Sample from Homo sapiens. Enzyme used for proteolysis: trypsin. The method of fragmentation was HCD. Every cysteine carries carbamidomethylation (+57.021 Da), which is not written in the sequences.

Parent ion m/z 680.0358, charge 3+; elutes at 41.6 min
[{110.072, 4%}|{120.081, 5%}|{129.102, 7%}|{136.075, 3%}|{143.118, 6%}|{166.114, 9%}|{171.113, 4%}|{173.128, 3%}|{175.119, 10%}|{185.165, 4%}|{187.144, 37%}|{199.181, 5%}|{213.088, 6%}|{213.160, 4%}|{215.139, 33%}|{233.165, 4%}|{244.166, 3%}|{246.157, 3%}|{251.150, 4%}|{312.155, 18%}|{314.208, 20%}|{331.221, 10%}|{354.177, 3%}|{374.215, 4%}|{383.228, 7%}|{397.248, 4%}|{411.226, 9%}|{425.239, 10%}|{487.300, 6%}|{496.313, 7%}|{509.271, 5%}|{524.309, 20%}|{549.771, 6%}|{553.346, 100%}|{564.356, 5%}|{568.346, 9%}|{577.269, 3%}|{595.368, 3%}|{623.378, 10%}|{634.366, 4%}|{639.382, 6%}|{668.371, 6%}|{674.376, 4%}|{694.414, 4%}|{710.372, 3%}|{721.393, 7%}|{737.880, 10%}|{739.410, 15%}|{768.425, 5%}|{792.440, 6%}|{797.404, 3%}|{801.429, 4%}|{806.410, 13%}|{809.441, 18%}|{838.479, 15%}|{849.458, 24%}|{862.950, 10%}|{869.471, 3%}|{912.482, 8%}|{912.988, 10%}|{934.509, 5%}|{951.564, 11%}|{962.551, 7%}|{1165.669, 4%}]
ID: TIVLHTLQDTVLEEDRR (confidence 90%)
Theoretical neutral mass: 2037.0855 Da
Error: +0.1 ppm
Source protein: Adhesion G-protein coupled receptor V1 (ADGRV1, Q8WXG9)
Taxon: Homo sapiens
Residues whose order the peaks leave open: T1-I2, T6-D9, T10-D15
What each peak is: 175.119 = y1; 331.221 = y2; 166.114 = y2 2+; 509.271 = y8 2+; 737.880 = y12 2+; 806.410 = y13 2+; 862.950 = y14 2+; 912.482 = y15 2+; 215.139 = b2; 314.208 = b3; 564.356 = b5; 797.404 = y13-H2O 2+; 187.144 = a2; 110.072 = Imm-H; 912.988 = y15 2+ 13C